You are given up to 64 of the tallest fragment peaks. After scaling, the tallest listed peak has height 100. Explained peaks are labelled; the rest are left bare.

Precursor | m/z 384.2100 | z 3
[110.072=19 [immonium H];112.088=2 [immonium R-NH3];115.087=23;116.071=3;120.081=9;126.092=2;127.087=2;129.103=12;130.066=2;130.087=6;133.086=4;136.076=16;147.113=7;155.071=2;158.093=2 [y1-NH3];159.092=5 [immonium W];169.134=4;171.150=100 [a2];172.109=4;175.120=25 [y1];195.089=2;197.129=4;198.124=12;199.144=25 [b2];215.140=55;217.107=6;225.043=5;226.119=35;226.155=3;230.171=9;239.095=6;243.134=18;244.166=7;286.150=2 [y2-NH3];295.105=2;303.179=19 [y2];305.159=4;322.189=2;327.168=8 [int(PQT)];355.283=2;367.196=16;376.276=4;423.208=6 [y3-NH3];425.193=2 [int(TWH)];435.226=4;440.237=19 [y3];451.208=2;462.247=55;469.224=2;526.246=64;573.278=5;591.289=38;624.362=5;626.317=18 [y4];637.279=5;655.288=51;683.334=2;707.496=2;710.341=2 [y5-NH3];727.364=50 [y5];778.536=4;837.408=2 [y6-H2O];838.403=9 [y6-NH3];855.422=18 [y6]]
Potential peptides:
  VVPQTWHQR | firm
PTMs: none; Calculated mass: 1149.6043 Da; Precursor error: +3.3 ppm; Share of listed intensity explained: 39%; Backbone bonds with an ion: 7 of 8; Protein's organism: Homo sapiens; Observed mass: 1149.608 Da; Order not fixed by the main ion series: none

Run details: Taxonomy: Homo sapiens. Sample conditions: strain: HEK293T; material: cells; method: Q Exactive, data-dependent MS/MS. Enzyme used for proteolysis: trypsin. Fragmentation = HCD.